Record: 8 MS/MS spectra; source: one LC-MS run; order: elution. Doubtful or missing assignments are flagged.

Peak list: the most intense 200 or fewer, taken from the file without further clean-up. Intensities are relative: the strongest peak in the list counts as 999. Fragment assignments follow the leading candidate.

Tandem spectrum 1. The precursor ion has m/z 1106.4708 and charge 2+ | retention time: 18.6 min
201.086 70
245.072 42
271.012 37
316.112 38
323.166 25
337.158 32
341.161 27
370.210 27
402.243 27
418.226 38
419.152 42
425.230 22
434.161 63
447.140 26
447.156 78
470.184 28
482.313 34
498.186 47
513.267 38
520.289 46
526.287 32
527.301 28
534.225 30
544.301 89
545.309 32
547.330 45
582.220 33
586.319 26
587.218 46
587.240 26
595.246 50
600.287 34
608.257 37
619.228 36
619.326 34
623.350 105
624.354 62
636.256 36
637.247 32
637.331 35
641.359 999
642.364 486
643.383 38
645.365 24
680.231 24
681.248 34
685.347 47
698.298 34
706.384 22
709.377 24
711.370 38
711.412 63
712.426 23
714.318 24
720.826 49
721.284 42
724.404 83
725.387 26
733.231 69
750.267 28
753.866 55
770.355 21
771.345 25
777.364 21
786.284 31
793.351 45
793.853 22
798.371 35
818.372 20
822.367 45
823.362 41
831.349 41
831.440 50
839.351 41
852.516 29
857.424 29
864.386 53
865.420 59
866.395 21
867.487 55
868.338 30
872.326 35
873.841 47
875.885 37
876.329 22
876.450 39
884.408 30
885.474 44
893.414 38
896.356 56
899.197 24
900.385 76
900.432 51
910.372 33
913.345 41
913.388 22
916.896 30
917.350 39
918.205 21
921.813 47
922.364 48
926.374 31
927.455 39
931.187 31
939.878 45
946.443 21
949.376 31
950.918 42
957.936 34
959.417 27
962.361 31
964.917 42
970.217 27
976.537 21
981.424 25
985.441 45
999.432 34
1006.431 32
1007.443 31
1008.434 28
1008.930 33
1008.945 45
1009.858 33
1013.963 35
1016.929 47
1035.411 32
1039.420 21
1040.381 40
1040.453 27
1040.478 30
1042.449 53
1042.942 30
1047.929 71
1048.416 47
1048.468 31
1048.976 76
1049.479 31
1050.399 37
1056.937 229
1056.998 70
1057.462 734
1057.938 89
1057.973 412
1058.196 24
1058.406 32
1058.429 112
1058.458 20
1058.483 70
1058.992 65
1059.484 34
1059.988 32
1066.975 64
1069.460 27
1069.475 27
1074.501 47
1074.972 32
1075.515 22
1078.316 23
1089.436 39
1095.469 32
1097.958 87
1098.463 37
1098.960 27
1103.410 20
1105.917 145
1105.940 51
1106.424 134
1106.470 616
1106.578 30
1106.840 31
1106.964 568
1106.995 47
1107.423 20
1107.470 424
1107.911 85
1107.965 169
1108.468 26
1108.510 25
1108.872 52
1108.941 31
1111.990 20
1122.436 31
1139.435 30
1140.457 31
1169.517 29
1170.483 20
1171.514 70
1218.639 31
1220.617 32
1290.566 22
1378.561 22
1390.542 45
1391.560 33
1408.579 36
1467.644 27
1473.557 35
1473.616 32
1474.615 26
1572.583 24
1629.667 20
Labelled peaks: y5+ 544.301; y6+ +P 641.359; y7+ +T(+79.97) 822.367; y8+ +A 893.414; y18++ 1006.431; b2+ +AE 201.086; b3+ +D 316.112; b4+ +M 447.156; b8+ 896.356; b13+ 1390.542; b14++ +T(+79.97) 786.284; y5-H2O+ 526.287; y6-H2O+ 623.350; y7-H3PO4+ 724.404; y9-H2O+ 946.443; y10-H2O+ 1074.501; y12-H3PO4+ 1218.639; y13-NH3++ 714.318; y15-NH3++ 793.351; b7-H2O+ 750.267; b10-NH3+ 1103.410; b14-H3PO4+ 1473.616; prec-H3PO4++ 1057.462; prec-NH3++ 1097.958; prec++ 1106.470; HQA internal 337.158; y5+ isotope 545.309; y6-H2O+ isotope 624.354; y6+ isotope 642.364; y15-NH3++ isotope 793.853; prec-NH3++ isotope 1098.463; prec-NH3++ 2nd isotope 1098.960; prec++ isotope 1106.964; prec++ 2nd isotope 1107.470; prec++ 3rd isotope 1107.965; b14-H3PO4+ isotope 1474.615
Possible identities: {"AEDMYSAQSHQAAT(+79.97)PPKDGK": "90%"}
Formula: C89H139N26O36PS
Backbone bonds with an ion: 8 of 19
Order not shown by the fragments: A1-E2, Y5-Q8, S9-A12, P16-K20

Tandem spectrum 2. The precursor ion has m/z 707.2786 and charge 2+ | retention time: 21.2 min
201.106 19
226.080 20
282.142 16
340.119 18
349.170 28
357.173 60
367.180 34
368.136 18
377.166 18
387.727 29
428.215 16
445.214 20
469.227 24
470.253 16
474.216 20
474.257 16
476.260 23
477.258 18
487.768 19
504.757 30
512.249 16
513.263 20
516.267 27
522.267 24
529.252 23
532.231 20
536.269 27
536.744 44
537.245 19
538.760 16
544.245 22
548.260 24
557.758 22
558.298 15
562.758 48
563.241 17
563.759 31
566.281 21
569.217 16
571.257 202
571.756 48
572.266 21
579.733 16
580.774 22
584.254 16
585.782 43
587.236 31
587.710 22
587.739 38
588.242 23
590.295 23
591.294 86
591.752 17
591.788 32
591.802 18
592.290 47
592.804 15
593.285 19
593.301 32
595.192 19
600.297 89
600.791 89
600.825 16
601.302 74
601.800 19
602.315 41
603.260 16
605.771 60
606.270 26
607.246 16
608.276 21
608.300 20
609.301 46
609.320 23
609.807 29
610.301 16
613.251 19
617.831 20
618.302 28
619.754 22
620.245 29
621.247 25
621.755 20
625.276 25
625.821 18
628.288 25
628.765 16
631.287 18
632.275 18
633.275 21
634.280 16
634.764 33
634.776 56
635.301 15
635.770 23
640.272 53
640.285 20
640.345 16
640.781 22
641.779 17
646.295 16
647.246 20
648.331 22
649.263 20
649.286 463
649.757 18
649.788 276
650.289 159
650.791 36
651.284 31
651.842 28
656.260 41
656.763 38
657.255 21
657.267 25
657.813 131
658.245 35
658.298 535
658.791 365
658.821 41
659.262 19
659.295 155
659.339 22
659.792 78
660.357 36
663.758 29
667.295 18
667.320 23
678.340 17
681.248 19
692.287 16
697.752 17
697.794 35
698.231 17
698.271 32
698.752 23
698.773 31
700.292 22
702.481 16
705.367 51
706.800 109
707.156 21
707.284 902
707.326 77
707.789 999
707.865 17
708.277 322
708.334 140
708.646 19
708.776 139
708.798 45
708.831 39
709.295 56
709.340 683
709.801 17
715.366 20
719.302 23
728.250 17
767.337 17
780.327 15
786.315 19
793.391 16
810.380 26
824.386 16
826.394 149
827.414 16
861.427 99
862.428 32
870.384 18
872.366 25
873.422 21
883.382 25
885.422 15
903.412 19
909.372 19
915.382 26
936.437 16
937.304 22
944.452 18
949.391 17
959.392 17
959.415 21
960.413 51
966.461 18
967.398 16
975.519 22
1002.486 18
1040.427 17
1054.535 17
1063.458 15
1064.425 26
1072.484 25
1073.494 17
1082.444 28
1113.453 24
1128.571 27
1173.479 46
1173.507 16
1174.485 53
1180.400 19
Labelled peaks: y3+ +DSK 349.170; y5+ +DK 592.290; y6+ +I 705.367; y7+ +S(+79.97) 872.366; y8+ +S 959.415; y9+ +I 1072.484; y9++ 536.744; y10++ +S(+79.97) 620.245; y11++ +S 663.758; b8+ 937.304; b10+ +KD 1180.400; y8-H3PO4+ 861.427; y10-H3PO4++ 571.257; b4-H3PO4+ 357.173; b9-H3PO4+ 967.398; b10-H3PO4+ 1082.444; prec-H3PO4++ 658.298; prec-H2O++ 698.271; prec-NH3++ 698.752; y9++ isotope 537.245; y10-H3PO4++ isotope 571.756; prec-H2O++ isotope 698.773; y8-H3PO4+ isotope 862.428; y9+ isotope 1073.494
Possible identities: {"SSS(+79.97)ISS(+79.97)IDKDSK": "95%", "SSS(+79.97)IS(+79.97)SIDKDSK": "5%"}
Too few site-determining ions to place the modification firmly.
Formula: C50H90N14O29P2
Backbone bonds with an ion: 10 of 11
Order not shown by the fragments: S11-K12

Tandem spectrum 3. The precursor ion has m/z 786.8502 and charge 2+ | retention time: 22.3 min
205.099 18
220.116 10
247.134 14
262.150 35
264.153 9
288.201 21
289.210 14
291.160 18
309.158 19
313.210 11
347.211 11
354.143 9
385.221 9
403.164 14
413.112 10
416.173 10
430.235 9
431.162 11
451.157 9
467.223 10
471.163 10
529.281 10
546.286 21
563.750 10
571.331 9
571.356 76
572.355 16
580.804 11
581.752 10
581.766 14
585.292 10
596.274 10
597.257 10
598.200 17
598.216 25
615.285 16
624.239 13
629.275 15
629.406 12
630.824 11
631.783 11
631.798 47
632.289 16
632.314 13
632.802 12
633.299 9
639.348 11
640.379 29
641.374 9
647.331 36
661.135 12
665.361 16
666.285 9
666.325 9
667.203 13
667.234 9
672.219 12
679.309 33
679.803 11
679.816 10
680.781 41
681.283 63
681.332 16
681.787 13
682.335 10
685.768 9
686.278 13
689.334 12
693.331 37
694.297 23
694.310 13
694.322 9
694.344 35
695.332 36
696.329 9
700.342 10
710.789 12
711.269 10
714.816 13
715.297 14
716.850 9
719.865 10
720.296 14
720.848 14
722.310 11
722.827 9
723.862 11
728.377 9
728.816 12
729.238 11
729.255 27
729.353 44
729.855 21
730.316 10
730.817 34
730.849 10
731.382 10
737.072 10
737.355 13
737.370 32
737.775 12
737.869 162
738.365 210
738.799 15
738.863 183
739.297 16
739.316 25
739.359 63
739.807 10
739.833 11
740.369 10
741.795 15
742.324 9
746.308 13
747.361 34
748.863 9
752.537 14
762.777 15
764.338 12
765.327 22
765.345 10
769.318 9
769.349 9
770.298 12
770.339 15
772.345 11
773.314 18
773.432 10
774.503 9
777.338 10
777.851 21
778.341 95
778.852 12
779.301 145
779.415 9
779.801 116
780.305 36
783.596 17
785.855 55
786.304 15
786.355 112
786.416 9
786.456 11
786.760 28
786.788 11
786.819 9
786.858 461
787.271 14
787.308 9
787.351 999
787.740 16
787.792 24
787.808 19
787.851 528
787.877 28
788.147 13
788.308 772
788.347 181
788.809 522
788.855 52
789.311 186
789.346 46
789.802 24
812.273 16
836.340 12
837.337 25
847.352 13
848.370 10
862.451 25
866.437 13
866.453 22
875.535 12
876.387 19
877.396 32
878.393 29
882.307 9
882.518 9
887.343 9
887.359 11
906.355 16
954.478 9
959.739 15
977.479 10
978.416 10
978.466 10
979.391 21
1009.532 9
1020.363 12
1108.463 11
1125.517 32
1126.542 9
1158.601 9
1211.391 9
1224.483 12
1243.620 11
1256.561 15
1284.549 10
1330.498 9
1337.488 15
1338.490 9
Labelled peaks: y2+ +LR 288.201; y4+ +EE 546.286; y5+ +T 647.331; y7+ +SK 862.451; y8+ +D 977.479; y11++ +T(+79.97)DS 680.781; y12++ +V 730.316; y10-NH3++ 581.766; y11-H3PO4++ 631.798; y12-H3PO4++ 681.332; prec-H3PO4++ 737.869; prec-H2O++ 777.851; prec-NH3++ 778.341; prec++ 786.858; y11++ isotope 681.283; y11++ 2nd isotope 681.787; prec-H3PO4++ isotope 738.365; prec-H3PO4++ 2nd isotope 738.863; prec-H3PO4++ 3rd isotope 739.359
Possible identities: {"IVT(+79.97)DSDSKTEELR": "50%", "IVTDS(+79.97)DSKTEELR": "45%"}
Too few site-determining ions to place the modification firmly.

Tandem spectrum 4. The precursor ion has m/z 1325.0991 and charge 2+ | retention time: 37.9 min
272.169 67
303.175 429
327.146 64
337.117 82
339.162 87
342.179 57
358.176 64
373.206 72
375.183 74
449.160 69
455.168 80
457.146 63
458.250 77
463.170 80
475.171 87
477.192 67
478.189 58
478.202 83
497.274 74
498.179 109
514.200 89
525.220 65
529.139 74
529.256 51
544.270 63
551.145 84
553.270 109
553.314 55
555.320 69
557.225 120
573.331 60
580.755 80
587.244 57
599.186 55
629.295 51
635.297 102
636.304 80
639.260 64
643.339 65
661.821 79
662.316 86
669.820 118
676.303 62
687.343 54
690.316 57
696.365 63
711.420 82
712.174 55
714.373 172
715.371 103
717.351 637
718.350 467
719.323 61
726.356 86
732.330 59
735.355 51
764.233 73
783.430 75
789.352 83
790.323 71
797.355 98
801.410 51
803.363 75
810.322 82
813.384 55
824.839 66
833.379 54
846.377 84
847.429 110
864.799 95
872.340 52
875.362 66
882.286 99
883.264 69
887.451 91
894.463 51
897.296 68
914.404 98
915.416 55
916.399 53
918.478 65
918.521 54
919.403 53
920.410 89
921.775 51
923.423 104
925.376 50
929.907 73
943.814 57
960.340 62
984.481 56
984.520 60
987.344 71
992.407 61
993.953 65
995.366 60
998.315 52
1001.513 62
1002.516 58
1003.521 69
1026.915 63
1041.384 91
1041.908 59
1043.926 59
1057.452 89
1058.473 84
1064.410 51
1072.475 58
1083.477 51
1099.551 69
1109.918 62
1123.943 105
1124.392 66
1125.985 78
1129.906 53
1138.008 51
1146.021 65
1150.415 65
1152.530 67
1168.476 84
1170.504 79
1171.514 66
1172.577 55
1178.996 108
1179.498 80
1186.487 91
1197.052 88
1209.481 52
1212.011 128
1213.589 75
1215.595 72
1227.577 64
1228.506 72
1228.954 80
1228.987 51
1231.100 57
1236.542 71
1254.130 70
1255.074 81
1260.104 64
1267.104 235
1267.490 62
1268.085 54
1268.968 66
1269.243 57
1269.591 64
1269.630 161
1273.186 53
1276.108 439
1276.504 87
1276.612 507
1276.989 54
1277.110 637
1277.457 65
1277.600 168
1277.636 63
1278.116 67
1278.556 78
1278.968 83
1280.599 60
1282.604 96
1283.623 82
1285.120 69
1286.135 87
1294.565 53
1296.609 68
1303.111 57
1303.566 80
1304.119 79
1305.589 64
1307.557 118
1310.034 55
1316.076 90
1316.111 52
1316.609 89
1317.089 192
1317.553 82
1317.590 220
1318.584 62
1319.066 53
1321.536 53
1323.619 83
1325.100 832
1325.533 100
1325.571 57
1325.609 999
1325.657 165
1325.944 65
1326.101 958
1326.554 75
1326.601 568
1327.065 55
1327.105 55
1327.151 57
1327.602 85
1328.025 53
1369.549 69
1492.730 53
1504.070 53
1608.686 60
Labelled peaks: y2+ +QR 303.175; y6+ 717.351; y8+ +SD 919.403; y10+ +PR 1172.577; y11+ +P 1269.630; y14++ +PDS(+79.97) 824.839; y16++ +NS 925.376; b6+ 687.343; b9+ +LNS 1001.513; b11+ +PD 1213.589; y9-NH3+ 1058.473; y12-H3PO4++ 669.820; y16-H2O++ 916.399; y22-H2O++ 1280.599; b9-NH3+ 984.481; b12-H3PO4+ 1282.604; b19-NH3++ 1057.452; prec-H3PO4++ 1276.108; prec-H2O++ 1316.076; prec++ 1325.100; PPRSD internal 553.270; y6+ isotope 718.350; b9+ isotope 1002.516; b9+ 2nd isotope 1003.521; prec-H3PO4++ isotope 1276.612; prec-H3PO4++ 2nd isotope 1277.110; prec++ isotope 1325.609; prec++ 2nd isotope 1326.101; prec++ 3rd isotope 1326.601
Possible identities: {"ALIQTC(+57.02)LNSPDS(+79.97)PPRSDPTTDQR": "50%", "ALIQTC(+57.02)LNSPDSPPRS(+79.97)DPTTDQR": "10%", "anything else": "40%"}
Too few site-determining ions to place the modification firmly.

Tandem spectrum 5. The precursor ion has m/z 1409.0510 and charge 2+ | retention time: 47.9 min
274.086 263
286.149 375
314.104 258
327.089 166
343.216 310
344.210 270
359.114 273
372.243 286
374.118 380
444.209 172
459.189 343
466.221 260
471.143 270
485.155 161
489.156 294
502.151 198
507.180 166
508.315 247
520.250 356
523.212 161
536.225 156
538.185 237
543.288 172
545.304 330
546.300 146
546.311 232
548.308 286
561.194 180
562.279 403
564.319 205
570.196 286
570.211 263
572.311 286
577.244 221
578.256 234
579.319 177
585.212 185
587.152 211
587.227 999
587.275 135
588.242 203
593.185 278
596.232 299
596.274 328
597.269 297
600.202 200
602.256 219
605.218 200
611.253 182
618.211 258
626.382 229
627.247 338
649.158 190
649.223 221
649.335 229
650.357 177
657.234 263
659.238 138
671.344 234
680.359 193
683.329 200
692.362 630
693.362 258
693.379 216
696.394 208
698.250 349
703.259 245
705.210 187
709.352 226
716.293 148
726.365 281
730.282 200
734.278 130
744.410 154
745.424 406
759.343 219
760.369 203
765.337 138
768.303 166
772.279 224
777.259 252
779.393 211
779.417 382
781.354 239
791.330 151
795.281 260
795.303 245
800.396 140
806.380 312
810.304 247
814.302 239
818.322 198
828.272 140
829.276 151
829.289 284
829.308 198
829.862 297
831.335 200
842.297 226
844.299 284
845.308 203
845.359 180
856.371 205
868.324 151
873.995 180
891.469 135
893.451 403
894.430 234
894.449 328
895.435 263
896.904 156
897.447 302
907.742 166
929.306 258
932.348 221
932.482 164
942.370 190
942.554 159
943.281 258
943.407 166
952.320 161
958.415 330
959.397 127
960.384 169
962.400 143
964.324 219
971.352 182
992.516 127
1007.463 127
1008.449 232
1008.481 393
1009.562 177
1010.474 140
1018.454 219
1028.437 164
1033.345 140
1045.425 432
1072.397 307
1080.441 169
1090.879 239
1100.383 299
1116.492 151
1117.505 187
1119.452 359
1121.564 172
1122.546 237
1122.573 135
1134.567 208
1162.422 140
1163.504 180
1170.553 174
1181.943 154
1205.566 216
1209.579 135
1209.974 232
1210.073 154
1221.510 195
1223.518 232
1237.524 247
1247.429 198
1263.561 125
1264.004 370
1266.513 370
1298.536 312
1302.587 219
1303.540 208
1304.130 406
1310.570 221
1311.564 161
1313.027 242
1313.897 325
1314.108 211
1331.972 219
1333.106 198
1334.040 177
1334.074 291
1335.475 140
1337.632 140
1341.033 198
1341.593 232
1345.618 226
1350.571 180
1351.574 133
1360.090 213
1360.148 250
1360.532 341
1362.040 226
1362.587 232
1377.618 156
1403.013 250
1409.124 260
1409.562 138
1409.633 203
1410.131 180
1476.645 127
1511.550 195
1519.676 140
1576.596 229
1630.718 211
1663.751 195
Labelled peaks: y5+ 545.304; y6+ +F 692.362; y7+ +S 779.393; y8+ +N 893.451; y9+ +D 1008.481; y10+ +I 1121.564; b5+ 587.227; b8+ +EEL 958.415; b9+ +S 1045.425; b5-NH3+ 570.211; b6-H2O+ 698.250; b7-NH3+ 828.272; b13-H2O+ 1511.550; prec-H3PO4++ 1360.090; y5+ isotope 546.311; y6+ isotope 693.362; y8+ isotope 894.449; y10+ isotope 1122.573
Possible identities: {"VENEDEELSSS(+79.97)TES(+79.97)IDNSFSSPVR": "25%", "VENEDEELSS(+79.97)STES(+79.97)IDNSFSSPVR": "15%", "VENEDEELS(+79.97)SSTES(+79.97)IDNSFSSPVR": "15%", "VENEDEELSSST(+79.97)ES(+79.97)IDNSFSSPVR": "10%", "anything else": "35%"}
Too few site-determining ions to place the modification firmly.

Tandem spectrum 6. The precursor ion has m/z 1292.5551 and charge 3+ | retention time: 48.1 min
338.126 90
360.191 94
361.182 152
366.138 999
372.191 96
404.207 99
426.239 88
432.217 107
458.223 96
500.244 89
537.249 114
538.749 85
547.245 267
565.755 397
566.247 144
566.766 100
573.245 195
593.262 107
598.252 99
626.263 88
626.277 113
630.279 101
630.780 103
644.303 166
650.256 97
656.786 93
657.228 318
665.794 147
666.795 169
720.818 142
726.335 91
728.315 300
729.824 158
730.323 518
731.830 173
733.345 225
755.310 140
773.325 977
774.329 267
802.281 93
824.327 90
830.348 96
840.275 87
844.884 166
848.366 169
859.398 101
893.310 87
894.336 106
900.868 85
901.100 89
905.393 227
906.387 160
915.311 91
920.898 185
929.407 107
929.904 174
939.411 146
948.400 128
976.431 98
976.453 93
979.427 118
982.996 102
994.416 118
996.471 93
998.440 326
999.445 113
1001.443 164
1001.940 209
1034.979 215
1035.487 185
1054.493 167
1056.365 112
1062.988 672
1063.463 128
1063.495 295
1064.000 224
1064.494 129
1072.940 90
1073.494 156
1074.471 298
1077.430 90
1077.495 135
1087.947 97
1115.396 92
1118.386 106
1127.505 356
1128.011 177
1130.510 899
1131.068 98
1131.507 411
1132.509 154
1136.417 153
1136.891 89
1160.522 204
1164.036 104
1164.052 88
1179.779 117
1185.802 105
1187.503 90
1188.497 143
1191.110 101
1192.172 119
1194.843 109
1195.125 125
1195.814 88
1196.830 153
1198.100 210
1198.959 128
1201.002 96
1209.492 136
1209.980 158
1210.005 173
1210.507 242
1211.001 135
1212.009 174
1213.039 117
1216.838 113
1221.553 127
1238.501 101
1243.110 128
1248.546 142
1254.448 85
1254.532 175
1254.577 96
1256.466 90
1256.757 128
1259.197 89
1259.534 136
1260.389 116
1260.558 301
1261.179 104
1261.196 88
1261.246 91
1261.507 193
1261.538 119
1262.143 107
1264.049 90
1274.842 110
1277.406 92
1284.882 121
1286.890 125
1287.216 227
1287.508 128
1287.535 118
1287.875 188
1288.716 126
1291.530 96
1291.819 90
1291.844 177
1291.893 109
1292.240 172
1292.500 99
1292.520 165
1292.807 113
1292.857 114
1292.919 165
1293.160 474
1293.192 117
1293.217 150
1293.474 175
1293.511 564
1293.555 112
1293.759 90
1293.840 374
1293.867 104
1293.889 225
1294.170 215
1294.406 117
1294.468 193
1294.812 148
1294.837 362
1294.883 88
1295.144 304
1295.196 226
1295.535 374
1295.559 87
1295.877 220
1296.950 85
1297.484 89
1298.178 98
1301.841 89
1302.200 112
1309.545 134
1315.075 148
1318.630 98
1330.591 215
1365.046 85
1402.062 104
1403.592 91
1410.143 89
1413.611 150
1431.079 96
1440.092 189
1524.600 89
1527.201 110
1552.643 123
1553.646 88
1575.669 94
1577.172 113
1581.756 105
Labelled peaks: y3+ +EGR 361.182; y4+ +A 432.217; y5+ +D 547.245; y7+ +SV 733.345; y8+ +D 848.366; y9+ +G 905.393; y10+ +A 976.431; y11+ +P 1073.494; y11++ 537.249; y12+ +G 1130.510; y12++ 565.755; y13++ +E 630.279; y14+ +A 1330.591; y14++ 665.794; y15++ +Q 729.824; y19++ 929.407; y22++ +GPL 1062.988; y23++ +E 1127.505; b5+ 458.223; b6+ +D 573.245; b8+ +AE 773.325; b9+ +G 830.348; b11+ +PA 998.440; y14-H2O++ 656.786; y15-H2O++ 720.818; y19-NH3++ 920.898; y22-NH3++ 1054.493; y25-NH3++ 1212.009; y28-H2O++ 1402.062; y29-NH3++ 1431.079; b7-H2O+ 626.277; b8-H2O+ 755.310; prec-NH3+++ 1286.890; y13++ isotope 630.780; b8+ isotope 774.329; y19++ isotope 929.904; b11+ isotope 999.445; y22++ isotope 1063.495; y22++ 2nd isotope 1064.000; y22++ 3rd isotope 1064.494; y23++ isotope 1128.011; y12+ isotope 1131.507; y12+ 2nd isotope 1132.509; prec-NH3+++ isotope 1287.216
Possible identities: {"VGDSVDAEGPAGDS(+79.97)VDAEGPLGDNIQAEGPAGDSVDAEGR": "90%"}
Formula: C153H240N45O71P
Backbone bonds with an ion: 20 of 39
Order not shown by the fragments: V1-V5, A7-E8, P10-A11, G12-A17, G19-L21, G22-I25, S34-V35, E38-R40

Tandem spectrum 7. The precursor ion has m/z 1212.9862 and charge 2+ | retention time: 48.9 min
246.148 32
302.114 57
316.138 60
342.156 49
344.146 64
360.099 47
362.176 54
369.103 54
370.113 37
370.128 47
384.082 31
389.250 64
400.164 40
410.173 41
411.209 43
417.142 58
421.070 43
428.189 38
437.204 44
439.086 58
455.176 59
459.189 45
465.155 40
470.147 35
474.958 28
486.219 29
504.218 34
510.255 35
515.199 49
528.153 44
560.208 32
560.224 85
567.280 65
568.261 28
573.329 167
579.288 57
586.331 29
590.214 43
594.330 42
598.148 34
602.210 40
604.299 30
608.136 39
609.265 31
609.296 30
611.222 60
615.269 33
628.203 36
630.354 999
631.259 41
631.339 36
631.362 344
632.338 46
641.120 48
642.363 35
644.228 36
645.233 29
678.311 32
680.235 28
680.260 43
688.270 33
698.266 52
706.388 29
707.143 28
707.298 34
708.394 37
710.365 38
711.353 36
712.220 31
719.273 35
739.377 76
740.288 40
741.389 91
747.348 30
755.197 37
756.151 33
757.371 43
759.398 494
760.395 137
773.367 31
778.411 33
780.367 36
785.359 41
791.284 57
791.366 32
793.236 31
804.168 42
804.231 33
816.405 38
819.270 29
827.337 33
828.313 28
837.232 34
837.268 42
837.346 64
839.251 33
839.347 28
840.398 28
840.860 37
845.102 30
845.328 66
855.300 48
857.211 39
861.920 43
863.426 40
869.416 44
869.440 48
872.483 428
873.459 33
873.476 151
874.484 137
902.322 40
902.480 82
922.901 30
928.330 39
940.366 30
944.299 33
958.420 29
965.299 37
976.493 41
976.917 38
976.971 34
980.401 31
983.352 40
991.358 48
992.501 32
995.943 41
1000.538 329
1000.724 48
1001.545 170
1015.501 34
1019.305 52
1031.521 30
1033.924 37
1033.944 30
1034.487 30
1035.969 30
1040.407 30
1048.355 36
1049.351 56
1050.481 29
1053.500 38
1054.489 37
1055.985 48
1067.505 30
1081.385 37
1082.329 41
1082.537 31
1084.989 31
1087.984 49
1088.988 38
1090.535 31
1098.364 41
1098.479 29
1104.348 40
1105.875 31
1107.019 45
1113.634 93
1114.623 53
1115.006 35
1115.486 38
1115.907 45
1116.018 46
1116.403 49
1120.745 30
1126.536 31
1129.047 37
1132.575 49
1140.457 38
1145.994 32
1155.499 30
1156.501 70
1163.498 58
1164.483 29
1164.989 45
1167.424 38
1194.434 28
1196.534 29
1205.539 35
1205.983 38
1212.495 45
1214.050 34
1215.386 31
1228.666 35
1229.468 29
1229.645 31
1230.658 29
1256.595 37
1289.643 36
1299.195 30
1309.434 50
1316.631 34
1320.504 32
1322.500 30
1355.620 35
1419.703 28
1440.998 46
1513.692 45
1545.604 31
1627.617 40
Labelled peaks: y3+ +TLR 389.250; y5+ +PS 573.329; y6+ +G 630.354; y7+ +E 759.398; y8+ +L 872.483; y9+ +Q 1000.538; y10+ +L 1113.634; y11+ +D 1228.666; y17++ 976.917; b5+ 560.224; y7-H2O+ 741.389; y14-H3PO4++ 757.371; y15-H3PO4++ 840.860; b4-H2O+ 455.176; b8-H3PO4+ 845.328; LDD internal 344.146; SS(+79.97)E internal 384.082; y6+ isotope 631.362; y7+ isotope 760.395; y9+ isotope 1001.545
Possible identities: {"ELDDSSS(+79.97)ESS(+79.97)DLQLEGPSTLR": "20%", "ELDDSS(+79.97)SESS(+79.97)DLQLEGPSTLR": "15%", "ELDDSS(+79.97)SES(+79.97)SDLQLEGPSTLR": "15%", "ELDDSSS(+79.97)ES(+79.97)SDLQLEGPSTLR": "15%", "anything else": "35%"}
Too few site-determining ions to place the modification firmly.

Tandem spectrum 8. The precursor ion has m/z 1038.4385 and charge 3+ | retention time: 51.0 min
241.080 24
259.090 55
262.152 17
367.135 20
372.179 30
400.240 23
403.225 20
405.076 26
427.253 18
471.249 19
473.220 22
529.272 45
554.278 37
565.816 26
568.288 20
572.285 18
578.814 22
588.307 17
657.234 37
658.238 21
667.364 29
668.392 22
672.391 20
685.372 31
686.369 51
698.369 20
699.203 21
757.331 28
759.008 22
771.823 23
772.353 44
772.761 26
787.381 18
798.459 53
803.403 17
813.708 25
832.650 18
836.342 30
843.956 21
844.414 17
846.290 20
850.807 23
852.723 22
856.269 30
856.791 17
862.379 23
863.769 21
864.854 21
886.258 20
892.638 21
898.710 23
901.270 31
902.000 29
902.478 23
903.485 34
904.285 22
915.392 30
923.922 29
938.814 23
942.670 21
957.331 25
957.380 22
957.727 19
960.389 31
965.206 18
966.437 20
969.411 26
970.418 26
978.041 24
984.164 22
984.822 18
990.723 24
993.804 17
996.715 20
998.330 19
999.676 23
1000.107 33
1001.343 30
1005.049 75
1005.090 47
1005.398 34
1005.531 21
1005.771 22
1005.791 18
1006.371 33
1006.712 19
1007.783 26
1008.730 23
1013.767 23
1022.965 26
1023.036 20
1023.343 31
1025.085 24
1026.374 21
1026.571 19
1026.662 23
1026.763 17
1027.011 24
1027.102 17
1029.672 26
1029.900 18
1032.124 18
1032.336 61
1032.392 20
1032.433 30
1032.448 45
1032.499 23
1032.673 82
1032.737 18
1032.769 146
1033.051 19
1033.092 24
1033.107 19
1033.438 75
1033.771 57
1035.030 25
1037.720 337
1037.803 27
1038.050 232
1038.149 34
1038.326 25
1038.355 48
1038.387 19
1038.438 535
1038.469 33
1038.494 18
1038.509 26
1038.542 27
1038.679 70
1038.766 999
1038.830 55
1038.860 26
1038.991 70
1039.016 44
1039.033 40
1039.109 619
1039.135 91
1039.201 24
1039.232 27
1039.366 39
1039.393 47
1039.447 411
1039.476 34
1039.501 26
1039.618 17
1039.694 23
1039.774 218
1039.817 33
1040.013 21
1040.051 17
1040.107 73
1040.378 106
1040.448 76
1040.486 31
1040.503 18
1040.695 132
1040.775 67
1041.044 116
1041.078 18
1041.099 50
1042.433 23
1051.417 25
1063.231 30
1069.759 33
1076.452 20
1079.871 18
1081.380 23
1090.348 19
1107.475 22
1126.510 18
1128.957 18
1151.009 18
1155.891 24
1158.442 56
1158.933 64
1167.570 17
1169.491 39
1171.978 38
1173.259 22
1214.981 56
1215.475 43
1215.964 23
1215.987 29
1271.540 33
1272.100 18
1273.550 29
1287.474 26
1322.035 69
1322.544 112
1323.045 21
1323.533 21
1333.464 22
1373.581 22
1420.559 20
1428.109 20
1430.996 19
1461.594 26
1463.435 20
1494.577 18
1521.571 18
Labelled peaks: y4+ 529.272; y6+ +DQ 772.353; y18++ 1158.442; y19++ +L 1214.981; y20++ +I 1271.540; y21++ +T 1322.035; y23++ +LV 1428.109; b2+ +EE 259.090; b3+ +L 372.179; b4+ +V 471.249; b5+ +T 572.285; b6+ +I 685.372; b7+ +L 798.459; b17++ 1042.433; b2-H2O+ 241.080; b5-H2O+ 554.278; b6-H2O+ 667.364; b10-H2O+ 1167.570; b16-NH3++ 969.411; b17-H2O++ 1033.438; b24-NH3++ 1461.594; prec-H3PO4+++ 1005.771; prec-H2O+++ 1032.448; prec-NH3+++ 1032.769; prec+++ 1038.438; prec-NH3+++ isotope 1033.107; y18++ isotope 1158.933; y19++ isotope 1215.475; y21++ isotope 1322.544; y21++ 2nd isotope 1323.045
Possible identities: {"EELVTILEEEEESS(+79.97)KEEEEDQEPQR": "45%", "EELVTILEEEEES(+79.97)SKEEEEDQEPQR": "45%"}
Too few site-determining ions to place the modification firmly.

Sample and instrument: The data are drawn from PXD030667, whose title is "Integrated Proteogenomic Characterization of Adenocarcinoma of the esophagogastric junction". The material is from Homo sapiens. The sample was digested using trypsin. Mass spectrometer: autoflex.